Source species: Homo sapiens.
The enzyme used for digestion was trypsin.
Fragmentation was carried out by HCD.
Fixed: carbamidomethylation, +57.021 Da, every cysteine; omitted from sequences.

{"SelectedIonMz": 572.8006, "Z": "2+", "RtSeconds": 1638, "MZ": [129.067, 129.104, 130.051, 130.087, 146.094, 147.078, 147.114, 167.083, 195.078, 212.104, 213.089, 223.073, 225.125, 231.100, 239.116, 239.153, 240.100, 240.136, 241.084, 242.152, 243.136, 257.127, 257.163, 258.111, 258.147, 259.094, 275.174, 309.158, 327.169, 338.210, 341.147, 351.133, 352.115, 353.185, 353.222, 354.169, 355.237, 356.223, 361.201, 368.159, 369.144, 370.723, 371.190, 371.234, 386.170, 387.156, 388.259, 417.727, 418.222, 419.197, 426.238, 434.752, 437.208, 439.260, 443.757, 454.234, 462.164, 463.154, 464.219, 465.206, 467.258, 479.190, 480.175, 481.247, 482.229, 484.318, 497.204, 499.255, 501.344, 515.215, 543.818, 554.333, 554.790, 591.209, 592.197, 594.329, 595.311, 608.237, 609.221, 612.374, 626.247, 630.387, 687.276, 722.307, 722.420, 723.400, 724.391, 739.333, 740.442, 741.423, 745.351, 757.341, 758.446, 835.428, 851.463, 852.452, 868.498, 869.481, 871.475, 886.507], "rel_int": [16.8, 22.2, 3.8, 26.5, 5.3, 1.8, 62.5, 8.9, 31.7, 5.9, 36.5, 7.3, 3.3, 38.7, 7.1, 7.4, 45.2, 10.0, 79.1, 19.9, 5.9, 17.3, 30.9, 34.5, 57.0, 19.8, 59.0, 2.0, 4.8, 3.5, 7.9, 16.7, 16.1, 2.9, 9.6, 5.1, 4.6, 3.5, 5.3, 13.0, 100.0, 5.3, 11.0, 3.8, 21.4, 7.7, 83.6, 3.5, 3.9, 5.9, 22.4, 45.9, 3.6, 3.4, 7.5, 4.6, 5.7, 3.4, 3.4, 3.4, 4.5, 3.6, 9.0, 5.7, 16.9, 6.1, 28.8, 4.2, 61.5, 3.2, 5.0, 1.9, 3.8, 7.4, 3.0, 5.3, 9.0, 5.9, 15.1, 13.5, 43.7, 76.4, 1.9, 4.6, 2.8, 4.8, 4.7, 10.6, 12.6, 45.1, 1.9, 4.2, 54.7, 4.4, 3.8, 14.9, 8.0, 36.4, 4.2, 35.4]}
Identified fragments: 147.114 is y1 +K; 275.174 is y2 +Q; 388.259 is y3 +L; 501.344 is y4 +L; 630.387 is y5 +Q(+0.98); 758.446 is y6 +Q; 886.507 is y7 +Q; 443.757 is y7++; 259.094 is b2 +EE; 387.156 is b3 +Q; 515.215 is b4 +Q; 757.341 is b6 +Q(+0.98)L; 129.104 is y1-H2O; 130.087 is y1-NH3; 257.163 is y2-H2O; 258.147 is y2-NH3; 371.234 is y3-NH3; 484.318 is y4-NH3; 741.423 is y6-NH3; 869.481 is y7-NH3; 241.084 is b2-H2O; 369.144 is b3-H2O; 497.204 is b4-H2O; 626.247 is b5-H2O; 739.333 is b6-H2O; 231.100 is a2; 240.100 is internal-EQ-H2O; 242.152 is internal-LQ; 243.136 is internal-Q(+0.98)L; 257.127 is internal-QQ; 258.111 is internal-EQ; 355.237 is internal-LLQ; 356.223 is internal-Q(+0.98)LL; 368.159 is internal-EQQ-H2O; 386.170 is internal-EQQ; 499.255 is internal-QQQ(+0.98)L
Sequences that fit:
1. EEQQQ(+0.98)LLQK, 0.99
Modified residues: deamidation on Q5
Calculated mass: 1143.5772 Da
Precursor mass error: +8.3 ppm
Bond coverage: 7 of 8
Protein match: General transcription and DNA repair factor IIH helicase/translocase subunit XPB (ERCC3, P19447)
Residues: 707-715
Protein's organism: Homo sapiens
Neutral mass: 1143.587 Da
Residues whose order the peaks leave open: none